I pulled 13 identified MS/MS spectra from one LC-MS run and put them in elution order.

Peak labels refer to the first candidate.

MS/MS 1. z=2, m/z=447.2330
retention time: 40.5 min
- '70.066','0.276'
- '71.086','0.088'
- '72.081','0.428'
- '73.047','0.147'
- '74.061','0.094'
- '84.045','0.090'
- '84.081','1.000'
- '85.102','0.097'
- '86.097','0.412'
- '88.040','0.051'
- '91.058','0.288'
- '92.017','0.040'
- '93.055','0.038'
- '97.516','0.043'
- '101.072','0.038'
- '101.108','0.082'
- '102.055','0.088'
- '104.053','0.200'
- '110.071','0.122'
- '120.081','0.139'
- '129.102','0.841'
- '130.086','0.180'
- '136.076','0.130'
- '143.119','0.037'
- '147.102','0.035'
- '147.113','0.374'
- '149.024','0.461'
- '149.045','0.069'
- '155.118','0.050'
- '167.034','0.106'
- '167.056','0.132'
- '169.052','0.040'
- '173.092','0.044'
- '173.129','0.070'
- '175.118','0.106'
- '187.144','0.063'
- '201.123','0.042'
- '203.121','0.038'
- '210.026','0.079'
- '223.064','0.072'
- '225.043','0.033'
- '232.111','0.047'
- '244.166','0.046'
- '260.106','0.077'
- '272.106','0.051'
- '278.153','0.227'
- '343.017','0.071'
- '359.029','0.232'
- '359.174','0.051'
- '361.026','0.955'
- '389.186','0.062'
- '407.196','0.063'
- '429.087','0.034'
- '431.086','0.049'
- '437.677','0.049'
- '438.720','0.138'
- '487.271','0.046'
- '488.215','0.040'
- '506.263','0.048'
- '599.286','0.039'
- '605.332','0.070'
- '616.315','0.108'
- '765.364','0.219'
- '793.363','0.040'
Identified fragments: y1 +K = 147.113; y2 +M = 278.153; y3 +E = 407.196; y4 +V = 506.263; y5 +V = 605.332; y6 +C(+57.02) = 765.364; b4 = 487.271; b5 +E = 616.315; y1-H2O = 129.102; y1-NH3 = 130.086; y3-H2O = 389.186; b2-NH3 = 272.106; b5-NH3 = 599.286; a1 = 101.108; precursor-NH3++ = 438.720; int(C(+57.02)VV) = 359.174; int(C(+57.02)VVE) = 488.215; imm. V = 72.081; imm. E-H2O = 84.045; imm. K-NH3 = 84.081; imm. E = 102.055; imm. M = 104.053
Sequences that fit:
1) KC(+57.02)VVEMK | 0.99
PTMs: carbamidomethylation on C2; Precursor mass error: +0.4 ppm; Explained intensity: 47%; Bonds covered: 6 of 6; Observed mass: 892.451 Da; Order not shown by the fragments: none

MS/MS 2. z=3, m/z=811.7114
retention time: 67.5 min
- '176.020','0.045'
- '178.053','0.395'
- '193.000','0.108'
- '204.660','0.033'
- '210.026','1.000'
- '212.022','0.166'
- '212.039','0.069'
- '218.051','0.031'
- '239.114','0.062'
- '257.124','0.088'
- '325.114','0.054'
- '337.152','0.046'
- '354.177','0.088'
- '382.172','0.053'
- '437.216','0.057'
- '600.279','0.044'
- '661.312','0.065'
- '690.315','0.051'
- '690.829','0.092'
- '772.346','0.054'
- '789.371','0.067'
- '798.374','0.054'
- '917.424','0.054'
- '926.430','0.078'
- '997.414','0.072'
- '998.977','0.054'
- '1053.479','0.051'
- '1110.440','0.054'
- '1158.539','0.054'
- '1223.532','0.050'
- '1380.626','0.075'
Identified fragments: y2 +TH = 257.124; y6 = 661.312; y7 +Q = 789.371; y8 +H = 926.430; y12 = 1380.626; y12++ = 690.829; y14++ +SQ = 798.374; y16++ +TH = 917.424; y17++ +Y = 998.977; b4 = 437.216; b5 +Y = 600.279; b9 = 1053.479; y2-H2O = 239.114; y7-NH3 = 772.346; int(QPQ) = 354.177
Sequences that fit:
1) ELGHYTHSQPQQTHQTTTTTH | 0.90
PTMs: none; Precursor mass error: +0.8 ppm; Explained intensity: 30%; Bonds covered: 8 of 20; Observed mass: 2432.112 Da; Order not shown by the fragments: E1-H4, T6-H7, S8-Q9, P10-T13, T20-H21

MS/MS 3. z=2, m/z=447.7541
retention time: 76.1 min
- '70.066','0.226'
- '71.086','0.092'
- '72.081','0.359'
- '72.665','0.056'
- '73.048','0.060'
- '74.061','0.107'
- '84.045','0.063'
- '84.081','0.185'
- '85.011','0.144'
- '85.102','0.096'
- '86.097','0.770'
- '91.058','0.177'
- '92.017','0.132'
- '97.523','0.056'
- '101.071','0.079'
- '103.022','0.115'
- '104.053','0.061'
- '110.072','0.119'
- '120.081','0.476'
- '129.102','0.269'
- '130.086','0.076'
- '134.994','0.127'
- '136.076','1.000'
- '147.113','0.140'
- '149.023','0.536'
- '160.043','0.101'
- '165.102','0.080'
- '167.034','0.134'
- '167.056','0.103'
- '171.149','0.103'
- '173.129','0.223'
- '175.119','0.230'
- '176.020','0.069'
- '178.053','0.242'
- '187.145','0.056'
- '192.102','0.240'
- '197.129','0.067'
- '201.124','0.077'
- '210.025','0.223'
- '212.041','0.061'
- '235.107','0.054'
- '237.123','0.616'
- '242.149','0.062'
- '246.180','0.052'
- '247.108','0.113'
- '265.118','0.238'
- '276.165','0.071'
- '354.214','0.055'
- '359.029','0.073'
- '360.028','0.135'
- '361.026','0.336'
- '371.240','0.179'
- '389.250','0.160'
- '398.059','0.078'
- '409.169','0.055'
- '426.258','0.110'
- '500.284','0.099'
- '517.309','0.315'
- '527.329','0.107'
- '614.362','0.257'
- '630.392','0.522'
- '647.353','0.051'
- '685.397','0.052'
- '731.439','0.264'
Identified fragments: y1 +R = 175.119; y2 +T = 276.165; y3 +L = 389.250; y4 +Q = 517.309; y5 +L = 630.392; y6 +T = 731.439; b2 +YT = 265.118; y3-H2O = 371.240; y4-NH3 = 500.284; b2-H2O = 247.108; a2 = 237.123; imm. T = 74.061; imm. Q-NH3 = 84.045; imm. L/I = 86.097; imm. Q = 101.071; imm. Y = 136.076
Sequences that fit:
1) YTLQLTR | 0.99
PTMs: none; Precursor mass error: -3.8 ppm; Explained intensity: 42%; Bonds covered: 6 of 6; Observed mass: 893.494 Da; Order not shown by the fragments: none

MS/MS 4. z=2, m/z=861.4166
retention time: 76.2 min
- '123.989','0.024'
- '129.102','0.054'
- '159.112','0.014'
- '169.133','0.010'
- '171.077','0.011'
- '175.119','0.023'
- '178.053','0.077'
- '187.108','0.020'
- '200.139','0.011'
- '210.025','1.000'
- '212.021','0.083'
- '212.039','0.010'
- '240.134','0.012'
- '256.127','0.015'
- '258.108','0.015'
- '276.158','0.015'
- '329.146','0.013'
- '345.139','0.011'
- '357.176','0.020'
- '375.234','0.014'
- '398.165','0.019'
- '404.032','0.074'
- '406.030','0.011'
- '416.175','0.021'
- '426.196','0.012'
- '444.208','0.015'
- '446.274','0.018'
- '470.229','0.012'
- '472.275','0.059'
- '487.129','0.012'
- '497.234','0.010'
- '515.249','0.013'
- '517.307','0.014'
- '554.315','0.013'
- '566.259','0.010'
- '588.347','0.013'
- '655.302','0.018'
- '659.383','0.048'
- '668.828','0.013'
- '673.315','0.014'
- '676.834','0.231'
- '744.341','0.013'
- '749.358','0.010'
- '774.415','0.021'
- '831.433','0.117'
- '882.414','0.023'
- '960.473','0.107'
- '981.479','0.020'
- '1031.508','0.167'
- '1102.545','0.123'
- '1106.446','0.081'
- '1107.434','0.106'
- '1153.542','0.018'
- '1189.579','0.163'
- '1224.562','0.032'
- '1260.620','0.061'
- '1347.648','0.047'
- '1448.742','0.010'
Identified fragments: y1 +R = 175.119; y3 +VT = 375.234; y4 +A = 446.274; y5 +A = 517.307; y6 +A = 588.347; y7 +A = 659.383; y8 +D = 774.415; y9 +G = 831.433; y10 +E = 960.473; y11 +A = 1031.508; y12 +A = 1102.545; y13 +S = 1189.579; y14 +A = 1260.620; y15 +S = 1347.648; b2 +VS = 187.108; b3-H2O = 256.127; b4-H2O = 357.176; b5-H2O = 444.208; b6-H2O = 515.249; b8-H2O = 673.315; a2 = 159.112; int(AEG) = 258.108; int(AAEG) = 329.146
Sequences that fit:
1) VSSTSASAAEGDAAAAVTR | 0.99
PTMs: none; Precursor mass error: -2.4 ppm; Explained intensity: 33%; Bonds covered: 15 of 18; Observed mass: 1720.819 Da; Order not shown by the fragments: V1-S2, S3-T4, V17-T18

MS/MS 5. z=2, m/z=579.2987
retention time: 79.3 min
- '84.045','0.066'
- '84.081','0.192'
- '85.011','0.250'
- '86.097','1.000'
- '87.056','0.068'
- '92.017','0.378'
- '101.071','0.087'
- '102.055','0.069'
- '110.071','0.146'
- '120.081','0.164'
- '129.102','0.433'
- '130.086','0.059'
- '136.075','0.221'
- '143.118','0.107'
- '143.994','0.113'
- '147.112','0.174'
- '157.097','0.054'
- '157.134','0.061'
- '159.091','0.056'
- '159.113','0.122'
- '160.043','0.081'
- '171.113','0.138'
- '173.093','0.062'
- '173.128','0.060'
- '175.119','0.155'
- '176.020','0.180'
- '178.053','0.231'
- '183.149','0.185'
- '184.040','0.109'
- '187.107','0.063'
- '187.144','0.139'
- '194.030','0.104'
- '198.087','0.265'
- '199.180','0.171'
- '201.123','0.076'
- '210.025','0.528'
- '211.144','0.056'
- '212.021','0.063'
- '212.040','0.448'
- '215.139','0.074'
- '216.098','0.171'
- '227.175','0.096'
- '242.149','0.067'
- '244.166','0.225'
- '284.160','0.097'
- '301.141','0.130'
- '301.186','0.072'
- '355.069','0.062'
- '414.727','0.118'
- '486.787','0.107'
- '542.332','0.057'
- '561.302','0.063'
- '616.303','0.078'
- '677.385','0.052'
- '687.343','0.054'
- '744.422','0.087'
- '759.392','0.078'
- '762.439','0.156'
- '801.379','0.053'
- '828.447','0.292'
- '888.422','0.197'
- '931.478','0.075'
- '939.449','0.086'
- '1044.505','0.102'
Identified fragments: y1 +K = 147.112; y2 +P = 244.166; y5 +GWE = 616.303; y6 +A = 687.343; y7 +N = 801.379; y8 +S = 888.422; y10 +GV = 1044.505; b2 +LG = 171.113; y1-H2O = 129.102; y1-NH3 = 130.086; a2 = 143.118; imm. E-H2O = 84.045; imm. K-NH3 = 84.081; imm. L/I = 86.097; imm. N = 87.056; imm. E = 102.055; imm. W = 159.091
Sequences that fit:
1) LGVSNAGWEPK | 0.99
PTMs: none; Precursor mass error: -4.2 ppm; Explained intensity: 32%; Bonds covered: 8 of 10; Observed mass: 1156.583 Da; Order not shown by the fragments: G7-E9

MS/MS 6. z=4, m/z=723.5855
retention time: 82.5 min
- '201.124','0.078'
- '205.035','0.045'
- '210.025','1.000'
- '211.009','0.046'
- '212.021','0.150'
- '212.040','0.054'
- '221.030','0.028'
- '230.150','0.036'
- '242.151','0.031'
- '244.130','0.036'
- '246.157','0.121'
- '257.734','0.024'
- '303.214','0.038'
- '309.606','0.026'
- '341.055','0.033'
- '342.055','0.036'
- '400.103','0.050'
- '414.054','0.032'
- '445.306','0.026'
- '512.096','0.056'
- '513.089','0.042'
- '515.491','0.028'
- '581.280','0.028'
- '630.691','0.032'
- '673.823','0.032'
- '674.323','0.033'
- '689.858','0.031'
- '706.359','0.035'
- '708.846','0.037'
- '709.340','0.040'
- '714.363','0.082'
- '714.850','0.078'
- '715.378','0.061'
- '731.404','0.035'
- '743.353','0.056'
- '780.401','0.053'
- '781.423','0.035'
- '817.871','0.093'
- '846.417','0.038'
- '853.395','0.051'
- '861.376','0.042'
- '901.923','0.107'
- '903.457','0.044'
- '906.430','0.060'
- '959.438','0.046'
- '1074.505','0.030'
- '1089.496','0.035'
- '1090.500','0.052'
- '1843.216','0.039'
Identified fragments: y2 +AR = 246.157; y8 = 903.457; y13++ = 708.846; y15++ +SM = 817.871; y16++ +A = 853.395; y17++ +P = 901.923; y18++ +D = 959.438; b6 = 674.323; b8 +AT = 846.417; b10 +QD = 1089.496; a2 = 201.124
Sequences that fit:
1) VEKEMGATQDPASMAANQEGKEEVDAR | 0.90
PTMs: none; Precursor mass error: +1.9 ppm; Explained intensity: 21%; Bonds covered: 9 of 26; Observed mass: 2890.313 Da; Order not shown by the fragments: V1-G6, A7-T8, S13-M14, A15-E19, G20-D25, A26-R27

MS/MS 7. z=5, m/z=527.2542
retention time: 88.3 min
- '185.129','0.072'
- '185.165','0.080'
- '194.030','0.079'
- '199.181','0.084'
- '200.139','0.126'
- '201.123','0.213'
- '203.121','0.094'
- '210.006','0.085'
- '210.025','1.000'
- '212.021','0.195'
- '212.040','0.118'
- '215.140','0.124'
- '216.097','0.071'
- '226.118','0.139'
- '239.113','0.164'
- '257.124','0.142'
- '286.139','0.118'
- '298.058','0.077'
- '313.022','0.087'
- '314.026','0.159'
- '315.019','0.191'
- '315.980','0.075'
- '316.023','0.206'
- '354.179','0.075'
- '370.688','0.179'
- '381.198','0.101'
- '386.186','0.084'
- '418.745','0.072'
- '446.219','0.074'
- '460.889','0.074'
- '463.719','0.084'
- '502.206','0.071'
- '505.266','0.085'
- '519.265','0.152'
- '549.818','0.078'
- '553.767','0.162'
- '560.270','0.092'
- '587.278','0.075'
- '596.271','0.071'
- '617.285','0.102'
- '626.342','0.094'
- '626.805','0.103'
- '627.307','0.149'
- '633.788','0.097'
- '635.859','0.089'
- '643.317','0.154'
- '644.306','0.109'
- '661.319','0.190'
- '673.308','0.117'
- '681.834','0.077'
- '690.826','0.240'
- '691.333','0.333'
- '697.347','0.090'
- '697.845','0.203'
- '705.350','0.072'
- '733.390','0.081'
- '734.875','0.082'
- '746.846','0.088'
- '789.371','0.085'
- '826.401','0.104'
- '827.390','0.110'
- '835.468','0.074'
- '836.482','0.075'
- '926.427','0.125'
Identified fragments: y2 +TH = 257.124; y5 +TTT = 560.270; y6 +T = 661.319; y7 +Q = 789.371; y8 +H = 926.427; y8++ = 463.719; y12++ = 690.826; y12+++ = 460.889; b2 +AK = 200.139; b9++ = 519.265; b11++ +SQ = 626.805; b22+++ = 826.401; y2-H2O = 239.113; y7-H2O++ = 386.186; y11-NH3++ = 633.788; b10-H2O++ = 553.767; int(QPQ) = 354.179; b11++ isotope = 627.307; y12++ isotope = 691.333
Sequences that fit:
1) AKELGHYTHSQPQQTHQTTTTTH | 0.90
PTMs: none; Precursor mass error: -3.0 ppm; Explained intensity: 31%; Bonds covered: 9 of 22; Observed mass: 2631.235 Da; Order not shown by the fragments: A1-K2, E3-H9, S10-Q11, P12-T15

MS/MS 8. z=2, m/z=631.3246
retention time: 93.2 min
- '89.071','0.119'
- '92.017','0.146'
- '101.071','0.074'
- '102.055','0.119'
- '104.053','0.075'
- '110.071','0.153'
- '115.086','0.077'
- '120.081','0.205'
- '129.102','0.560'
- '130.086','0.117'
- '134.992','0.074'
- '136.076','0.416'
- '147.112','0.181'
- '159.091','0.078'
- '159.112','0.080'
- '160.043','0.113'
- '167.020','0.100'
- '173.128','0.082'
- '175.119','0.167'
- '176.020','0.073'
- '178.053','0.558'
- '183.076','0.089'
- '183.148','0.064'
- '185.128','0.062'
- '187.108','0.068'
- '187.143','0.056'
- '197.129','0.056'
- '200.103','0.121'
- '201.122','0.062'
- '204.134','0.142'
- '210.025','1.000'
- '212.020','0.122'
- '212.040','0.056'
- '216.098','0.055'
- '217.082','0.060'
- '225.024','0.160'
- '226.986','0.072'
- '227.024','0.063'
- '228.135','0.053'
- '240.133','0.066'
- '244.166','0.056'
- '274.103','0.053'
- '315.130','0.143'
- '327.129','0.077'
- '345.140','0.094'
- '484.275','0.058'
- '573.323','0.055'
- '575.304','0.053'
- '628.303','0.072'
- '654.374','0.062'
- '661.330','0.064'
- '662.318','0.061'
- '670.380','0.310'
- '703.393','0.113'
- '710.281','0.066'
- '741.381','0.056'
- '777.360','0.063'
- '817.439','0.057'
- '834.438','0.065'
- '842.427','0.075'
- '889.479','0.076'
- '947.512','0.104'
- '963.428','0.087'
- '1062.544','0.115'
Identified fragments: y1 +K = 147.112; y2 +G = 204.134; y5 +EIE = 575.304; y6 +K = 703.393; y7 +M = 834.438; y8 +L = 947.512; y9 +D = 1062.544; b2 +AQ = 200.103; b3 +D = 315.130; y1-H2O = 129.102; y1-NH3 = 130.086; y2-NH3 = 187.108; b2-NH3 = 183.076; imm. Q = 101.071; imm. E = 102.055; imm. M = 104.053
Sequences that fit:
1) AQDLMKEIEGK | 0.99
PTMs: none; Precursor mass error: -3.0 ppm; Explained intensity: 27%; Bonds covered: 7 of 10; Observed mass: 1260.635 Da; Order not shown by the fragments: A1-Q2, E7-E9

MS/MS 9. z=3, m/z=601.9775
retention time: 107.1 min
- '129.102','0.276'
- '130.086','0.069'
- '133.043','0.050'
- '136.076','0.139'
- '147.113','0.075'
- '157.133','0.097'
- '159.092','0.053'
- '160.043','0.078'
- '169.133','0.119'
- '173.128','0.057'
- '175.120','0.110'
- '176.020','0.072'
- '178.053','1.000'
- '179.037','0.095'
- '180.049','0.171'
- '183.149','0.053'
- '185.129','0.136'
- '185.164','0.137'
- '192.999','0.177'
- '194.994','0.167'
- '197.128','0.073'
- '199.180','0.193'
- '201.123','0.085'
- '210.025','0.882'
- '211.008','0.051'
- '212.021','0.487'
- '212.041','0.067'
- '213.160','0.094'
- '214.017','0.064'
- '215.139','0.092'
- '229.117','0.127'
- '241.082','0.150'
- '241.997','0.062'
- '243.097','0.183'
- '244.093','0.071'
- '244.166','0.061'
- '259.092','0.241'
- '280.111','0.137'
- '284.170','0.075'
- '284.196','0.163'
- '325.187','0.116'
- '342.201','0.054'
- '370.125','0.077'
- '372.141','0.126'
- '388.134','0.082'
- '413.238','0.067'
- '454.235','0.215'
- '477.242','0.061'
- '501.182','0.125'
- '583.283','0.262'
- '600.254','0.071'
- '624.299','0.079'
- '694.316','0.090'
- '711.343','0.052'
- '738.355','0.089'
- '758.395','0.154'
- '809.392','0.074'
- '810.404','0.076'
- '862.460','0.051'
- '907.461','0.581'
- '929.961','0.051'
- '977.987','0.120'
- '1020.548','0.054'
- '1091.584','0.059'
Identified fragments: y1 +K = 147.113; y2 +H = 284.170; y5 +PSD = 583.283; y6 +Q = 711.343; y7 +V = 810.404; y8 +P = 907.461; y8++ = 454.235; y9 +I = 1020.548; y10 +A = 1091.584; b2 +(+42.01)-AE = 243.097; b3 +E = 372.141; b4 +E = 501.182; b5 +V = 600.254; y1-H2O = 129.102; y1-NH3 = 130.086; y6-NH3 = 694.316; int(VIA) = 284.196; int(PVQ) = 325.187; int(EVI) = 342.201; int(EEE-H2O) = 370.125; int(EEE) = 388.134; int(EVIA) = 413.238; int(PVQPSD) = 624.299
Sequences that fit:
1) (+42.01)-AEEEVIAIPVQPSDHK | 0.99
PTMs: acetylation on the N-terminus; Precursor mass error: +3.1 ppm; Explained intensity: 33%; Bonds covered: 12 of 15; Observed mass: 1802.911 Da; Order not shown by the fragments: A1-E2, P12-D14

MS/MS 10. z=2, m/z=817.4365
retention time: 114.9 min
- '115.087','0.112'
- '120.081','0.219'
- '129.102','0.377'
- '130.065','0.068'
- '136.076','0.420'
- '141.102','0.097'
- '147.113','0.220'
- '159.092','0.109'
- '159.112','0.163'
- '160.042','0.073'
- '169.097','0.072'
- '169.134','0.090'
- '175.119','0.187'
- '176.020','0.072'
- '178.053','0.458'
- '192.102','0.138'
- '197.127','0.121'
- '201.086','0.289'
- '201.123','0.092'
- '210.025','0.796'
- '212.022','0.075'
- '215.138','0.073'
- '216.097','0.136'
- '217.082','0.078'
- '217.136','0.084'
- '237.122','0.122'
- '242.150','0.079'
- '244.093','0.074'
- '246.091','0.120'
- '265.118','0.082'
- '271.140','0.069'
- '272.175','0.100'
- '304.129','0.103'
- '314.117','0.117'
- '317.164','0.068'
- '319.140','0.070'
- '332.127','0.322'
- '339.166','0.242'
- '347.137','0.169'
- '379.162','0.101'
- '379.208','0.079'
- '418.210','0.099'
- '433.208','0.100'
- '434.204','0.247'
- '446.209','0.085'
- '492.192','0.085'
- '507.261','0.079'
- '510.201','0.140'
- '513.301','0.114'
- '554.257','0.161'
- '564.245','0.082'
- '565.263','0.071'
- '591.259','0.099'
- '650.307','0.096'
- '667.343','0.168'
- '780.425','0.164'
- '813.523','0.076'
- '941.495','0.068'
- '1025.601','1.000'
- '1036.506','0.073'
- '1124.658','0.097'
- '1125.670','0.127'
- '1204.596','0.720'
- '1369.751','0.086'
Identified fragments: y1 +K = 147.113; y7 = 813.523; y9 +PD = 1025.601; y9++ = 513.301; y10 +V = 1124.658; y13 +GGM = 1369.751; b2 +YT = 265.118; b4 +GG = 379.162; b5 +M = 510.201; y1-H2O = 129.102; b3-H2O = 304.129; b5-H2O = 492.192; b6-H2O = 591.259; a2 = 237.122; int(TGG) = 216.097; int(GGM) = 246.091; int(TGGM) = 347.137; int(PDVNQ) = 554.257; int(PDVNQI) = 667.343; imm. Y = 136.076; y10 isotope = 1125.670
Sequences that fit:
1) YTGGMVPDVNQIIVK | 0.90
PTMs: none; Precursor mass error: +2.4 ppm; Explained intensity: 38%; Bonds covered: 6 of 14; Observed mass: 1632.858 Da; Order not shown by the fragments: Y1-T2, P7-D8, V9-V14

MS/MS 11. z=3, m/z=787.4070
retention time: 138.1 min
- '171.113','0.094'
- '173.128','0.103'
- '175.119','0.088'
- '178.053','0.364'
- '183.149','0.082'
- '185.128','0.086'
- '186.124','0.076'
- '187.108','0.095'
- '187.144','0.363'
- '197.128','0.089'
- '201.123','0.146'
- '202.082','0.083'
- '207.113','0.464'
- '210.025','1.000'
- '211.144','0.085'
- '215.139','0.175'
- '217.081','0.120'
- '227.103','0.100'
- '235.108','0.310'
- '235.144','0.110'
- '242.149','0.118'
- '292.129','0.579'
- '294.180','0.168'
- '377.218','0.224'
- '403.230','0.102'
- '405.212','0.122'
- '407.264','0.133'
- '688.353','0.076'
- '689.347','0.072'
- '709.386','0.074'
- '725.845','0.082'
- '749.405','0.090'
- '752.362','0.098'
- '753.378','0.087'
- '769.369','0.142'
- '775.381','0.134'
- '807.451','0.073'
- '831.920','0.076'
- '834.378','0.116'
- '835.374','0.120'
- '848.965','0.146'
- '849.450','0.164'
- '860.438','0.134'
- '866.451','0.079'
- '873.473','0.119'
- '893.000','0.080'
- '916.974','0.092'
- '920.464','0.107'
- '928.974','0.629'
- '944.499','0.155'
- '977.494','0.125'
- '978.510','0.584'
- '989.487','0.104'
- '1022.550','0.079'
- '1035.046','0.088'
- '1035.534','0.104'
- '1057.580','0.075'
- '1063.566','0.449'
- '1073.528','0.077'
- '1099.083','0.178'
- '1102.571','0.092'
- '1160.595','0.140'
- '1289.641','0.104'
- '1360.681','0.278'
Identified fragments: y2 +FK = 294.180; y3 +L = 407.264; y12++ = 749.405; y14++ +AQ = 848.965; y15++ +C(+57.02) = 928.974; y16++ +V = 978.510; y17++ +L = 1035.046; y18++ +G = 1063.566; y19++ +A = 1099.083; b2 +YA = 235.108; b3 +G = 292.129; b4 +L = 405.212; b17++ = 977.494; y15-NH3++ = 920.464; a2 = 207.113; a4 = 377.218; int(AGL) = 242.149
Sequences that fit:
1) YAGLVC(+57.02)AQAHRQELIQDLFK | 0.90
PTMs: carbamidomethylation on C6; Precursor mass error: -4.9 ppm; Explained intensity: 41%; Bonds covered: 9 of 19; Observed mass: 2359.199 Da; Order not shown by the fragments: A7-Q8, A9-D17, F19-K20

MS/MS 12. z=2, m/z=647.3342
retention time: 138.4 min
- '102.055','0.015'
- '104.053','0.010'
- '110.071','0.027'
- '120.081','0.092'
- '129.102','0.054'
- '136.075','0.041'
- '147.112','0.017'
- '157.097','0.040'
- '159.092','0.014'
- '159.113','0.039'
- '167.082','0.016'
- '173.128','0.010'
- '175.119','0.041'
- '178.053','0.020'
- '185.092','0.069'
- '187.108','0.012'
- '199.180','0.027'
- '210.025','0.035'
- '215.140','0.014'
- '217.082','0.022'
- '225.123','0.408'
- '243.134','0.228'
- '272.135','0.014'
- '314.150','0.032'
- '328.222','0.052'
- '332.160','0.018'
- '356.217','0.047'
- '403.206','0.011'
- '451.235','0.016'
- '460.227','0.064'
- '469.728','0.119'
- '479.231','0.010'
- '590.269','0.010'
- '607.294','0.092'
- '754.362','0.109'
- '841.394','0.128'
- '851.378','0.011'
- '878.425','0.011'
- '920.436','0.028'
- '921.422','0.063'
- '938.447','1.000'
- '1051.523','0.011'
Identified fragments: y1 +R = 175.119; y3 +NN = 403.206; y4 +G = 460.227; y5 +F = 607.294; y6 +F = 754.362; y7 +S = 841.394; y8 +P = 938.447; y8++ = 469.728; y9 +I = 1051.523; b2 +(+42.01)-SL = 243.134; b3 +I = 356.217; y2-NH3 = 272.135; y5-NH3 = 590.269; y8-H2O = 920.436; y8-NH3 = 921.422; b2-H2O = 225.123; a1 = 102.055; a2 = 215.140; a3 = 328.222; int(PS-CO) = 157.097; int(PS-H2O) = 167.082; int(PS) = 185.092; int(PSF-H2O) = 314.150; int(PSF) = 332.160; int(PSFF) = 479.231; imm. F = 120.081
Sequences that fit:
1) (+42.01)-SLIPSFFGNNR | 0.99
PTMs: acetylation on the N-terminus; Precursor mass error: +1.9 ppm; Explained intensity: 88%; Bonds covered: 8 of 10; Observed mass: 1292.654 Da; Order not shown by the fragments: S1-L2

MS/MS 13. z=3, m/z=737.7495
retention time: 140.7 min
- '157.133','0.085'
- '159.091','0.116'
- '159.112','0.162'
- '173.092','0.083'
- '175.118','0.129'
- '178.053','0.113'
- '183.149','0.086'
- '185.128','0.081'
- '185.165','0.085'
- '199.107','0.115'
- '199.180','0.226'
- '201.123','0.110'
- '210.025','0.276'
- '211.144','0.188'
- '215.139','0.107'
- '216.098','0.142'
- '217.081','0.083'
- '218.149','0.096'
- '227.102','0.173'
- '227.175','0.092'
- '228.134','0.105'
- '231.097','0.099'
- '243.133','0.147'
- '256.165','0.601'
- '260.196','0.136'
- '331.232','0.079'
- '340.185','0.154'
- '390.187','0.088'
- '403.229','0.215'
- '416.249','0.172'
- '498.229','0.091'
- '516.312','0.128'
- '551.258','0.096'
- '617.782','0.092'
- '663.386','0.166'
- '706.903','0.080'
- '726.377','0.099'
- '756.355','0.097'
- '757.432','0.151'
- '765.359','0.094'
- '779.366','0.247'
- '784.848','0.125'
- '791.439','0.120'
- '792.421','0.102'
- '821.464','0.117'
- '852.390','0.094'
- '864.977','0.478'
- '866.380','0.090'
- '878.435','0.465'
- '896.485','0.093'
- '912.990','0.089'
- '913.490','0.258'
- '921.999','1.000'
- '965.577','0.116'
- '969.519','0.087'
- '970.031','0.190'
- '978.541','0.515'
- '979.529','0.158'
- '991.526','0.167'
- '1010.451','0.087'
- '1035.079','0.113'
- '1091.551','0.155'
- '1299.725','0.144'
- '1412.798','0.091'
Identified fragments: y2 +LK = 260.196; y3 +A = 331.232; y11 = 1299.725; y12 +I = 1412.798; y12++ = 706.903; y13++ +T = 757.432; y14++ +Q = 821.464; y15++ +S = 864.977; y16++ +N = 921.999; y17++ +I = 978.541; y18++ +I = 1035.079; b3 +AAI = 256.165; y16-H2O++ = 912.990; y16-NH3++ = 913.490; y17-NH3++ = 970.031
Sequences that fit:
1) AAIINSQTIEEIARLEQALK | 0.99
PTMs: none; Precursor mass error: -0.2 ppm; Explained intensity: 38%; Bonds covered: 10 of 19; Observed mass: 2210.227 Da; Order not shown by the fragments: E10-Q17, L19-K20

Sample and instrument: This sample is of Arabidopsis thaliana origin. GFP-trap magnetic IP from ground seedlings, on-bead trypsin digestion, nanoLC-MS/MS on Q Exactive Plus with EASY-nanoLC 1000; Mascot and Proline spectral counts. Experimental condition: material: seedlings, GFP immunoprecipitate. Proteolytic enzyme: trypsin. The instrument in this experiment was Q Exactive Plus.